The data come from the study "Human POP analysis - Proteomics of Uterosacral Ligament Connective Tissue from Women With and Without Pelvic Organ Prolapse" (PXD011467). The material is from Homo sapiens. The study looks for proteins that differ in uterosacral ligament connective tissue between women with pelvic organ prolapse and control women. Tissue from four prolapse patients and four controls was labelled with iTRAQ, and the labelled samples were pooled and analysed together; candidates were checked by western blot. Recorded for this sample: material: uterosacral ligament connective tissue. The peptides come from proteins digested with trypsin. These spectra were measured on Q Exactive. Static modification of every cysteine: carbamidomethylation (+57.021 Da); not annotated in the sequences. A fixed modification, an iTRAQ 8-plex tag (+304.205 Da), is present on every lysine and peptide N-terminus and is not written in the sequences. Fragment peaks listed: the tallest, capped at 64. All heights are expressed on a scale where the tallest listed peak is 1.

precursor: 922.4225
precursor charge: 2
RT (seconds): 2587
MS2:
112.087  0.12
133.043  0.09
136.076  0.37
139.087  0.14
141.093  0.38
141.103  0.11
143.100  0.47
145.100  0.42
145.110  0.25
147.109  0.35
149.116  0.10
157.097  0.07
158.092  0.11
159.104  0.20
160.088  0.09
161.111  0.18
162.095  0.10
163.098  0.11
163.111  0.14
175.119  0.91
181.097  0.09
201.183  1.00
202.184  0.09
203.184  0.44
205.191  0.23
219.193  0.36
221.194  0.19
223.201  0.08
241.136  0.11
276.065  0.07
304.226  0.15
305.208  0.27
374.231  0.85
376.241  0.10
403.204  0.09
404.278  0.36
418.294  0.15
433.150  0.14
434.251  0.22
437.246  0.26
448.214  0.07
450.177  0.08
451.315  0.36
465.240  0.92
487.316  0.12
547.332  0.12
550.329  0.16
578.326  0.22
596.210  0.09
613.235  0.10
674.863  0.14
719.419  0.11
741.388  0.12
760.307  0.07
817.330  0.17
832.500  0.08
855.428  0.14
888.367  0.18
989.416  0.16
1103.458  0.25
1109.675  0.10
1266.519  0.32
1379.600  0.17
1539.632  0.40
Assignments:
| m/z | ion |
|---|---|
| 175.119 | y1 +R |
| 450.177 | y3 +CD |
| 613.235 | y4 +Y |
| 760.307 | y5 +F |
| 817.330 | y6 +G |
| 888.367 | y7 +A |
| 989.416 | y8 +T |
| 1103.458 | y9 +N |
| 1266.519 | y10 +Y |
| 1379.600 | y11 +I |
| 465.240 | b1 +C |
| 578.326 | b2 +I |
| 741.388 | b3 +Y |
| 855.428 | b4 +N |
| 158.092 | y1-NH3 |
| 433.150 | y3-NH3 |
| 596.210 | y4-NH3 |
| 437.246 | a1 |
| 550.329 | a2 |
| 112.087 | Imm-R-NH3 |
| 133.043 | Imm-C(cam) |
| 136.076 | Imm-Y |
Potential peptides: {"CIYNTAGFYCDR": 0.99}
Formula: C73[13C]7H118N21[15N]O24S2
Monoisotopic mass: 1842.8336 Da
Intensity explained: 35%
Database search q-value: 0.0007
Organism: Homo sapiens
Residues whose order the peaks leave open: C10-D11